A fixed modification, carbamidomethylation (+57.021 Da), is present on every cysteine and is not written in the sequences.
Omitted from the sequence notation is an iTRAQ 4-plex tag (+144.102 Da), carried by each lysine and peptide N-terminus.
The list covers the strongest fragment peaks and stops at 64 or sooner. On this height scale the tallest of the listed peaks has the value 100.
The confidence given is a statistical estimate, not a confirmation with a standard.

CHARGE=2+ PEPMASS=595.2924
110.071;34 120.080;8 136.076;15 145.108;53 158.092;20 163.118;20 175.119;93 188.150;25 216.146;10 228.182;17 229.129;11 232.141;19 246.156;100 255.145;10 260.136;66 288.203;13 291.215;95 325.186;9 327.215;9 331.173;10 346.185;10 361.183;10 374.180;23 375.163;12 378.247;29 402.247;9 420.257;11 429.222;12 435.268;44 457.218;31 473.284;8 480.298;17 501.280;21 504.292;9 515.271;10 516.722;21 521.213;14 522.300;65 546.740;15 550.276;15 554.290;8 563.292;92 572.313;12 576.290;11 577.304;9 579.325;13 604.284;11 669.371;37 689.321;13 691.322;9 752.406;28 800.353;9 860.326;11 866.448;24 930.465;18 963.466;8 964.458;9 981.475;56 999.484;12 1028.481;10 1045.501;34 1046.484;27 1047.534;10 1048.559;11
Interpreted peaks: immonium F (120.080); intact tag (145.108); a(1) (232.141); b(1) (260.136); y(1) (291.215); a(2) (346.185); b(2) (374.180); y(2) (378.247); y(3) (435.268); y(7)-NH3²⁺ (457.218); y(4)-H2O (504.292); b(3) (521.213); y(4) (522.300); parent-CH4SO²⁺ (563.292); b(4)-CH4SO (604.284); y(5) (669.371); b(5)-CH4SO (691.322); y(6)-CH4SO (752.406); y(7)-CH4SO (866.448)
Suggested sequence: DNM(ox)FSGSK
Estimated confidence: 0.99
Close rivals: none close
Elemental formula: C44[13C]6H80N12[15N]2O17S
Matched intensity: 44%
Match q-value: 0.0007
Measured neutral mass: 1188.570 Da
Order taken from the database: none

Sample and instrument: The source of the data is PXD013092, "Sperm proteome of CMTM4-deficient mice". The sample was taken from Mus musculus. Conditions of this sample: material: sperm; itraq mix: Cmtm4 knockout and wild type. Proteolysis was carried out with trypsin. MS instrument: Q Exactive.